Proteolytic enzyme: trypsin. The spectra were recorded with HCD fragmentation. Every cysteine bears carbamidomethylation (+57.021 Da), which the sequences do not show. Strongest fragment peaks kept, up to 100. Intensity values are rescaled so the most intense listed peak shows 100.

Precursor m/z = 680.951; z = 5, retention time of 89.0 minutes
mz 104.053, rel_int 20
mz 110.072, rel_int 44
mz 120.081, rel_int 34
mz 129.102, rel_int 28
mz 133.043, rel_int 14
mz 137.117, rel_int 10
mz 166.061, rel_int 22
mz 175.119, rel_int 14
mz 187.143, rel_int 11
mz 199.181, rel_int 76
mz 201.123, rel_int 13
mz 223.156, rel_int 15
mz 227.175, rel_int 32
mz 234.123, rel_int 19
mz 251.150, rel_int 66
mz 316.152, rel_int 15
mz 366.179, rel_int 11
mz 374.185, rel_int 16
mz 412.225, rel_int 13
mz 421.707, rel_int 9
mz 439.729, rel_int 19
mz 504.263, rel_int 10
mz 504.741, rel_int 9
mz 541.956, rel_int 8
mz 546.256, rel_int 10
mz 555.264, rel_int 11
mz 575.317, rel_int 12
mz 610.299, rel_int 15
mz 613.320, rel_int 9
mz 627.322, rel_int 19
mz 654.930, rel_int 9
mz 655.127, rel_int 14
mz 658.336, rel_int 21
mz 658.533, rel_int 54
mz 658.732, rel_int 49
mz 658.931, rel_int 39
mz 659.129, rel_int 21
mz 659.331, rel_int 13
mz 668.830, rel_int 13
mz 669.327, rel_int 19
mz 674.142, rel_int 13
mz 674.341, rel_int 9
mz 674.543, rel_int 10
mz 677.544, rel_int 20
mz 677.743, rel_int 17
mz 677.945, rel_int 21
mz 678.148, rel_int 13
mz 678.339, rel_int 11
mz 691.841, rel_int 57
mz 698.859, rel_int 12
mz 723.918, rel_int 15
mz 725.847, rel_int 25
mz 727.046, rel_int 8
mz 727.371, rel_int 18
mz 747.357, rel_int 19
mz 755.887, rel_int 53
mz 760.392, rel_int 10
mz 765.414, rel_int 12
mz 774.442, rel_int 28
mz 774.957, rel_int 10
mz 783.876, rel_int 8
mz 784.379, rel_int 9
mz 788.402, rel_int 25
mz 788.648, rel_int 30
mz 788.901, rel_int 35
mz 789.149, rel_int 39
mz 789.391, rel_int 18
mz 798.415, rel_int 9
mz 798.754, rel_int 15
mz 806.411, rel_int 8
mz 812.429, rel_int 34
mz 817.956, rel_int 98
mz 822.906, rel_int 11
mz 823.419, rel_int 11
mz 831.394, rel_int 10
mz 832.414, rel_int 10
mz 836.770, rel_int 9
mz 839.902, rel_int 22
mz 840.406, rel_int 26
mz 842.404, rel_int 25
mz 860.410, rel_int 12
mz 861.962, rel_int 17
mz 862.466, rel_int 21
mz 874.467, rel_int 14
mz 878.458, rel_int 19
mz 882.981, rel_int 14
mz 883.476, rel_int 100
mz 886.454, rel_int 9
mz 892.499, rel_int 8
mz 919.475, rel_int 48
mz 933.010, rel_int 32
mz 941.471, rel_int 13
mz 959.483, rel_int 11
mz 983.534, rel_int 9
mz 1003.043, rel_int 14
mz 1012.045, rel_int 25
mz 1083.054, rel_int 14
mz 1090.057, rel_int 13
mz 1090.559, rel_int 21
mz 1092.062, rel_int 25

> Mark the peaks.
[(175.119, "y1 +R"), (412.225, "y6²⁺"), (627.322, "y10²⁺"), (691.841, "y11²⁺ +E"), (755.887, "y12²⁺ +K"), (504.263, "y12³⁺"), (812.429, "y13²⁺ +I"), (541.956, "y13³⁺"), (861.962, "y14²⁺ +V"), (919.475, "y15²⁺ +D"), (613.320, "y15³⁺"), (1090.057, "y18²⁺ +NNI"), (727.046, "y18³⁺"), (798.415, "y20³⁺ +TL"), (658.336, "y27⁵⁺"), (251.150, "b2 +LH"), (366.179, "b3 +D"), (610.299, "b5 +LM"), (747.357, "b6 +H"), (374.185, "b6²⁺"), (504.741, "b8²⁺ +FN"), (555.264, "b9²⁺ +T"), (668.830, "b11²⁺ +LN"), (725.847, "b12²⁺ +N"), (839.902, "b14²⁺ +ID"), (806.411, "y6-NH3"), (546.256, "b9-H2O²⁺"), (831.394, "b14-NH3²⁺"), (223.156, "a2"), (677.544, "p-NH3⁵⁺"), (316.152, "int VES"), (104.053, "imm. M"), (110.072, "imm. H"), (120.081, "imm. F"), (658.533, "y27⁵⁺ iso1"), (658.732, "y27⁵⁺ iso2"), (658.931, "y27⁵⁺ iso3"), (669.327, "b11²⁺ iso1"), (677.743, "p-NH3⁵⁺ iso1"), (677.945, "p-NH3⁵⁺ iso2"), (678.148, "p-NH3⁵⁺ iso3"), (798.754, "y20³⁺ iso1"), (840.406, "b14²⁺ iso1"), (862.466, "y14²⁺ iso1"), (1090.559, "y18²⁺ iso1")]

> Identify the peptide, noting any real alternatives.
1) LHDLMHFNTLNNIDVIKEAMVESIEYRR - 99%